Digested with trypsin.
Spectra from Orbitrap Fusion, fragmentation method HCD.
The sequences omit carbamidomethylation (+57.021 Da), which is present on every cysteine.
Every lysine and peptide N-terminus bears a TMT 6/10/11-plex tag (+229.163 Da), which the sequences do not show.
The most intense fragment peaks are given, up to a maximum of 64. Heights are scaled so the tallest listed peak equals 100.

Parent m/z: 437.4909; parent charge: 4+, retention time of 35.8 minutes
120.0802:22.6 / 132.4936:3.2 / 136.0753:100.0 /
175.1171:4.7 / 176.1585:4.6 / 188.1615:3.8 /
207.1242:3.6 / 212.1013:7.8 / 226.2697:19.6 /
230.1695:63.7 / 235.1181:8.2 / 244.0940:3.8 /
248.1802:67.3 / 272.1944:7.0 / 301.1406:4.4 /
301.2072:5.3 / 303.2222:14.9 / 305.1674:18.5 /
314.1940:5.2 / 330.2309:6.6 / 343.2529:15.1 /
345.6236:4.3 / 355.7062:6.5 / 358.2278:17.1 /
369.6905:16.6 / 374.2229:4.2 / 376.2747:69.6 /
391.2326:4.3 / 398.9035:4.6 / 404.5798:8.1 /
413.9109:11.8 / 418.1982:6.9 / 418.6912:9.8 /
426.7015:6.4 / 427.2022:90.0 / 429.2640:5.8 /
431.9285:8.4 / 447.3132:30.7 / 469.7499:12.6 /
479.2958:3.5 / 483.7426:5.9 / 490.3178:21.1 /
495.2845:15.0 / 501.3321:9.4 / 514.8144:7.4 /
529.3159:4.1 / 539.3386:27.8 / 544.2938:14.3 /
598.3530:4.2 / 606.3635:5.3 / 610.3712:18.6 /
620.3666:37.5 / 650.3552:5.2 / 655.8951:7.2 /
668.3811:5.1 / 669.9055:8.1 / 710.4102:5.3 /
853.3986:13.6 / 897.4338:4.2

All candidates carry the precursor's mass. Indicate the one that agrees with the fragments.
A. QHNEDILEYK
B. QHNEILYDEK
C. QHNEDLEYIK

Answer: A, QHNEDILEYK.

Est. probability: 0.99
Peak labels: y1 376.2747; y2 539.3386; y3 668.3811; y4 2+ 391.2326; b1 358.2278; b2 495.2845; b3 2+ 305.1674; b4 2+ 369.6905; b5 853.3986; b5 2+ 427.2022; b6 2+ 483.7426; b5-H2O 2+ 418.1982; b5-NH3 2+ 418.6912; a1 330.2309; int. NE 244.0940; Y immonium 136.0753; intact tag 230.1695